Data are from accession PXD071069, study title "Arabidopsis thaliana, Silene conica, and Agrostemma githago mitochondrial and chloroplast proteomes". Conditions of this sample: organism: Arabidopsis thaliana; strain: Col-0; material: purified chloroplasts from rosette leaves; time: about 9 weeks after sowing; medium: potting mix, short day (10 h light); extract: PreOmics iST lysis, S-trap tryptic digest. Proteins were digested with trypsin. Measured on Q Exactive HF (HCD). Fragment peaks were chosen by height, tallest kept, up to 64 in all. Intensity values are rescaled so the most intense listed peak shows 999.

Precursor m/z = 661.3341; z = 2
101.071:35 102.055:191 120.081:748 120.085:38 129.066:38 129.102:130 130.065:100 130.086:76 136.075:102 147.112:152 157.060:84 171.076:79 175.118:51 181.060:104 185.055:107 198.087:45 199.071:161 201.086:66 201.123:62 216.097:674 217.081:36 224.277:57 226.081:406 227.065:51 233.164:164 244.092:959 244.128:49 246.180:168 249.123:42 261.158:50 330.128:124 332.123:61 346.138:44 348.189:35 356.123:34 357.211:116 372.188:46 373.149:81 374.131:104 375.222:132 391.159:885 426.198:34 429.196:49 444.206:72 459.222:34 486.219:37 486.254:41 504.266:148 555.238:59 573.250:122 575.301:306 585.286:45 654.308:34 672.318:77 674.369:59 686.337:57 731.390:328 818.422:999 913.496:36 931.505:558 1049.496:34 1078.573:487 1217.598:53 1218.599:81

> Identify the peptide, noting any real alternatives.
- NEFLSGVAEEVK: 99%

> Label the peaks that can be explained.
147.112 [y1+] | 246.180 [y2+] | 375.222 [y3+] | 504.266 [y4+] | 575.301 [y5+] | 674.369 [y6+] | 731.390 [y7+] | 818.422 [y8+] | 931.505 [y9+] | 1078.573 [y10+] | 244.092 [b2+] | 391.159 [b3+] | 129.102 [y1-H2O+] | 130.086 [y1-NH3+] | 357.211 [y3-H2O+] | 486.254 [y4-H2O+] | 913.496 [y9-H2O+] | 226.081 [b2-H2O+] | 227.065 [b2-NH3+] | 373.149 [b3-H2O+] | 374.131 [b3-NH3+] | 216.097 [a2+] | 201.086 [int. AE] | 201.123 [int. LS] | 233.164 [int. FL-CO] | 244.128 [int. SGV] | 261.158 [int. FL] | 330.128 [int. AEE] | 348.189 [int. FLS] | 429.196 [int. VAEE] | 102.055 [immonium E] | 120.081 [immonium F]

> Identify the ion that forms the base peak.
m/z 818.422 is assigned as y8+, that is, the last 8 residues (SGVAEEVK), charge 1+.

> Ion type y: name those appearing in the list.
y1, y2, y3, y4, y5, y6, y7, y8, y9 and y10.

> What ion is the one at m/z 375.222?
That's y3+ at m/z 375.222, in other words the last 3 residues (EVK), charge 1+.

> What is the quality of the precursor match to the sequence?
Expected m/z 661.3353; deviation -1.9 ppm.